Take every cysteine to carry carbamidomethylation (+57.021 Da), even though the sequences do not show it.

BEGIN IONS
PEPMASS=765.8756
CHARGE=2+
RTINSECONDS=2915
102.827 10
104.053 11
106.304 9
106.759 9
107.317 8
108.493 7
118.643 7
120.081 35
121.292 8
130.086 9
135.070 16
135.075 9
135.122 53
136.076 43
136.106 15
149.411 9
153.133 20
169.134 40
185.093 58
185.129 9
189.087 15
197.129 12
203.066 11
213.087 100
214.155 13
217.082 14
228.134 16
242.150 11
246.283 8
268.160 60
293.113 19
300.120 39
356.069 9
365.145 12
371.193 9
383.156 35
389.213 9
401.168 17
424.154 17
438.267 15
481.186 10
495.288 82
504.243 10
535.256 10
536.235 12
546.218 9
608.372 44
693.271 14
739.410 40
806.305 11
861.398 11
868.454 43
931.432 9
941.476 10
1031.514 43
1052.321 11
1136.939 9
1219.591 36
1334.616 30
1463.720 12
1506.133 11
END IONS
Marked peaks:
ion	m/z
y1 +K[Label:13C(6)]	153.133
y2 +D	268.160
y4 +GL	438.267
y5 +G	495.288
y6 +I	608.372
y7 +M	739.410
y8 +E	868.454
y9 +Y	1031.514
y11 +ST	1219.591
y12 +D	1334.616
b2 +VP	197.129
y1-H2O	135.122
y1-NH3	136.106
a2	169.134
int(PD-CO)	185.093
int(ST)	189.087
int(DS)	203.066
int(PD)	213.087
int(IGG)	228.134
int(YE)	293.113
int(PDS)	300.120
int(PDST)	401.168
int(YEM)	424.154
int(PDSTYE)	693.271
imm(M)	104.053
imm(Y)	136.076
Proposed peptides:
* VPDSTYEMIGGLDK[Label:13C(6)], probability 0.99
Modified residues: a heavy SILAC label on K14
Elemental formula: C60[13C]6H105N15O24S
Mass error: -0.8 ppm
Matched intensity: 69%
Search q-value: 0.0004
Species: Mus musculus
Neutral mass: 1529.737 Da
Stretches of unproven order: V1-P2, S4-T5, G11-L12

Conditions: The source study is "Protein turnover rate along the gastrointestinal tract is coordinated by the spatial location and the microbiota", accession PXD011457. Sample origin: Mus musculus. Conditions of this sample: treatment: germ-free. enzyme=trypsin. The data were collected using HCD fragmentation.